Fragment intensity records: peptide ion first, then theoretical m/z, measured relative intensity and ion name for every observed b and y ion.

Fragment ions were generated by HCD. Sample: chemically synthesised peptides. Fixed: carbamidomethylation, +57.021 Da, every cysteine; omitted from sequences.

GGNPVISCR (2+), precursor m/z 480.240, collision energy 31
115.050 : 70 <b2>
175.119 : 120 <y1>
229.093 : 130 <b3>
326.146 : 50 <b4>
335.150 : 40 <y2>
366.197 : 579 <y6(2+)>
422.182 : 500 <y3>
425.214 : 20 <b5>
535.266 : 999 <y4>
625.330 : 40 <b7>
634.334 : 430 <y5>
731.387 : 789 <y6>
845.430 : 30 <y7>

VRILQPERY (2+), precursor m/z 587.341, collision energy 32
182.081 : 130 <y1>
256.177 : 280 <b2>
305.705 : 60 <b5(2+)>
338.182 : 360 <y2>
369.261 : 80 <b3>
482.345 : 190 <b4>
496.804 : 529 <b8(2+)>
537.806 : 140 <y8(2+)>
564.278 : 589 <y4>
610.404 : 999 <b5>
692.336 : 310 <y5>
707.456 : 20 <b6>
805.420 : 519 <y6>
836.499 : 500 <b7>
918.504 : 769 <y7>

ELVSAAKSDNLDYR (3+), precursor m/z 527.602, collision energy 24
243.134 : 130 <b2>
338.182 : 170 <y2>
342.202 : 20 <b3>
453.209 : 60 <y3>
505.749 : 60 <y8(2+)>
541.267 : 170 <y9(2+)>
566.293 : 20 <y4>
576.786 : 240 <y10(2+)>
620.302 : 999 <y11(2+)>
669.836 : 430 <y12(2+)>
680.336 : 30 <y5>
726.378 : 20 <y13(2+)>
795.363 : 20 <y6>
882.395 : 70 <y7>

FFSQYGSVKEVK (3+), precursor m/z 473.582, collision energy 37
147.113 : 699 <y1>
246.181 : 749 <y2>
295.144 : 250 <b2>
301.697 : 20 <y5(2+)>
345.213 : 40 <y6(2+)>
373.724 : 110 <y7(2+)>
375.224 : 300 <y3>
382.176 : 40 <b3>
455.256 : 200 <y8(2+)>
503.319 : 549 <y4>
562.801 : 120 <y10(2+)>
602.387 : 200 <y5>
636.335 : 70 <y11(2+)>
689.419 : 200 <y6>
746.441 : 959 <y7>
909.504 : 999 <y8>
1037.563 : 30 <y9>
1124.595 : 60 <y10>

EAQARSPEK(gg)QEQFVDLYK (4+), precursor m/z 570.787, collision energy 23
147.113 : 70 <y1>
201.087 : 50 <b2>
310.176 : 110 <y2>
319.181 : 120 <y5(2+)>
329.146 : 20 <b3>
392.716 : 130 <y6(2+)>
423.260 : 130 <y3>
456.745 : 70 <y7(2+)>
456.888 : 60 <b11(3+)>
521.266 : 130 <y8(2+)>
538.287 : 999 <y4>
546.611 : 50 <y12(3+)>
556.284 : 60 <b5>
575.621 : 20 <y13(3+)>
585.295 : 60 <y9(2+)>
620.307 : 30 <b10(2+)>
627.655 : 230 <y14(3+)>
637.356 : 849 <y5>
651.334 : 649 <y15(3+)>
684.829 : 210 <b11(2+)>
694.020 : 410 <y16(3+)>
706.364 : 140 <y10(2+)>
717.699 : 80 <y17(3+)>
770.886 : 20 <y11(2+)>
784.424 : 909 <y6>
819.412 : 260 <y12(2+)>
862.928 : 50 <y13(2+)>
869.411 : 20 <b8>
912.483 : 140 <y7>
1041.525 : 60 <y8>
1169.584 : 20 <y9>

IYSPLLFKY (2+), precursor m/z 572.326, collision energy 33
182.081 : 120 <y1>
277.155 : 799 <b2>
310.176 : 490 <y2>
364.187 : 200 <b3>
390.736 : 350 <y6(2+)>
434.252 : 70 <y7(2+)>
457.245 : 460 <y3>
461.239 : 70 <b4>
570.329 : 350 <y4>
574.324 : 130 <b5>
683.413 : 140 <y5>
780.465 : 569 <y6>
867.497 : 999 <y7>
1030.561 : 280 <y8>

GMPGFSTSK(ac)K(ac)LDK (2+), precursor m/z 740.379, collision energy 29
147.113 : 20 <y1>
189.069 : 10 <b2>
262.140 : 30 <y2>
375.224 : 20 <y3>
490.212 : 10 <b5>
545.329 : 20 <y4>
569.311 : 10 <y9(2+)>
646.348 : 999 <y11(2+)>
715.435 : 20 <y5>
802.467 : 60 <y6>
903.515 : 60 <y7>
990.547 : 140 <y8>
1137.615 : 60 <y9>
1194.636 : 90 <y10>
1291.689 : 60 <y11>

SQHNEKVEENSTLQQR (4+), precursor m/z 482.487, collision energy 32
175.119 : 160 <y1>
216.098 : 100 <b2>
216.122 : 20 <y3(2+)>
272.664 : 70 <y4(2+)>
303.178 : 260 <y2>
353.157 : 70 <b3>
362.672 : 30 <b6(2+)>
399.183 : 20 <b10(3+)>
412.206 : 20 <b7(2+)>
428.193 : 20 <b11(3+)>
431.236 : 999 <y3>
467.200 : 50 <b4>
476.728 : 60 <b8(2+)>
541.249 : 140 <b9(2+)>
542.257 : 20 <b14(3+)>
544.320 : 779 <y4>
596.242 : 110 <b5>
598.271 : 160 <b10(2+)>
641.787 : 50 <b11(2+)>
645.368 : 180 <y5>
692.310 : 30 <b12(2+)>
724.337 : 50 <b6>
732.400 : 30 <y6>
823.406 : 30 <b7>
952.448 : 30 <b8>
1081.491 : 20 <b9>